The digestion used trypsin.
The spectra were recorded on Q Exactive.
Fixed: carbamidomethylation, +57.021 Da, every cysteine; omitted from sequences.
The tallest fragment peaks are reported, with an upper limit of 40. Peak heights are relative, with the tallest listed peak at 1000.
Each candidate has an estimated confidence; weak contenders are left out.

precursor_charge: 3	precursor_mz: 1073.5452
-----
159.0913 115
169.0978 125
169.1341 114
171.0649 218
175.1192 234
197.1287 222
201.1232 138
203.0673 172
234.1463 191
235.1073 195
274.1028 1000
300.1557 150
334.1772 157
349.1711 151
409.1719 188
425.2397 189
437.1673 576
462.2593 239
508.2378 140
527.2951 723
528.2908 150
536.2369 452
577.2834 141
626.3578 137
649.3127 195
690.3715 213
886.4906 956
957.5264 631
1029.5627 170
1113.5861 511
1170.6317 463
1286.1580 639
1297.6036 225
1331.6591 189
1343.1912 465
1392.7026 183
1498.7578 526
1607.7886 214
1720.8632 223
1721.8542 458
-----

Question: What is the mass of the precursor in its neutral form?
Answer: Using (m/z − 1.00728) × 3, the mass is 3217.614 Da.

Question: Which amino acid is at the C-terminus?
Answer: It is lysine (K).

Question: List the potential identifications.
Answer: SDAYVITEDFRPVLNPACGGVAPVIDLDSK
Confidence: almost certain, 99%
Other possibilities: none

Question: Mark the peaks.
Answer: 234.1463 [y2 +SK], 349.1711 [y3 +D], 462.2593 [y4 +L], 577.2834 [y5 +D], 690.3715 [y6 +I], 886.4906 [y8 +PV], 957.5264 [y9 +A], 1170.6317 [y12 +GGV], 1498.7578 [y15 +PAC], 203.0673 [b2 +SD], 274.1028 [b3 +A], 437.1673 [b4 +Y], 536.2369 [b5 +V], 649.3127 [b6 +I], 1297.6036 [b11], 1720.8632 [b15], 409.1719 [a4], 508.2378 [a5], 169.0978 [internal PA], 169.1341 [internal PV-CO], 197.1287 [internal PV], 235.1073 [internal AY], 334.1772 [internal AYV], 425.2397 [internal PVID], 1721.8542 [b15 isotope]

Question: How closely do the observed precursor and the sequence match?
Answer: Error +5.4 ppm vs. calculated m/z 1073.5395.